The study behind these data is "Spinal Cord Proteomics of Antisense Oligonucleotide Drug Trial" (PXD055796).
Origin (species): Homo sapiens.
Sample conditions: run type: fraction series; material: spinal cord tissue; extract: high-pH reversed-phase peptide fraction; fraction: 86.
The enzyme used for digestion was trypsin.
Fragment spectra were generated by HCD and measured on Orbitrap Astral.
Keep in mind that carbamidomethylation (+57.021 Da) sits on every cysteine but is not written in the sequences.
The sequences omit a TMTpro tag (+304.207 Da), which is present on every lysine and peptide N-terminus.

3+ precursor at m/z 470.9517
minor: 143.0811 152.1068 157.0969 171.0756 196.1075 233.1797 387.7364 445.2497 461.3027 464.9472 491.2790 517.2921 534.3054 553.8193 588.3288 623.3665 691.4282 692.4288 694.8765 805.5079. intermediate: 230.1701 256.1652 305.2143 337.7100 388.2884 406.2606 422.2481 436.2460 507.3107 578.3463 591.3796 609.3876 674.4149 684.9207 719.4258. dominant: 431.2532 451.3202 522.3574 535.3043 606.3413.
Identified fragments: 305.21: cleaved tag, 337.71: y4-H2O²⁺, 406.26: a1, 451.32: y1, 464.95: precursor-H2O³⁺, 578.35: a3, 588.33: b3-H2O, 606.34: b3, 674.41: y4-H2O, 691.43: a4, 692.43: y4, 719.43: b4, 805.51: y5
Best hit: EATLGSPK
Confidence: 0.55
Runners-up: ETALGSPK (confidence 0.25)
These differ by one swap of neighbours.
Neutral mass: 1409.833 Da